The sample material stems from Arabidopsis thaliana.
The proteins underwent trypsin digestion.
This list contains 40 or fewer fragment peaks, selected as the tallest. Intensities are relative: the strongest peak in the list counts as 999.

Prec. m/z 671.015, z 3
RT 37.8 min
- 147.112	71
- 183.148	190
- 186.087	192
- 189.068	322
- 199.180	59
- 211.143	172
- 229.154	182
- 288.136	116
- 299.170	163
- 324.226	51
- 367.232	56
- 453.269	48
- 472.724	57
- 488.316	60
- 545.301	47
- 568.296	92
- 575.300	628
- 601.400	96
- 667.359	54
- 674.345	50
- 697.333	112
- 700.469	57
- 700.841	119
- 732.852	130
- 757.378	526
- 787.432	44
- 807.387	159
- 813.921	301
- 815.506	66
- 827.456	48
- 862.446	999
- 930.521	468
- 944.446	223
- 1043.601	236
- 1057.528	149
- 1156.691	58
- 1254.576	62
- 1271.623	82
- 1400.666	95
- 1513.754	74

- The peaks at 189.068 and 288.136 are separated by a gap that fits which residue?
  They sit 99.068 apart, and that matches valine (V) (residue mass 99.068).

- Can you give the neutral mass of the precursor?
  The calculation (m/z − 1.00728) × 3 returns 2010.023 Da.

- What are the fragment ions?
  - y15++, 862.446
- y15+++, 575.300
- y13++, 757.378
- b2, 189.068
- y14++, 813.921
- y8, 944.446
- int PL-CO, 183.148
- int PL, 211.143
- y7, 807.387
- y9, 1057.528
- y12++, 700.841
- b3, 288.136
- y12, 1400.666
- int PLLED, 568.296
- y11, 1271.623
- y13, 1513.754
- y1, 147.112
- y8++, 472.724
- int GVPL, 367.232
- int PLLEDV, 667.359
- int PLL, 324.226
- int PLLE, 453.269

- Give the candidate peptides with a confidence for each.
  MGVPLLEDVLHSMEEAIK
Match probability: 99%
Close rivals: none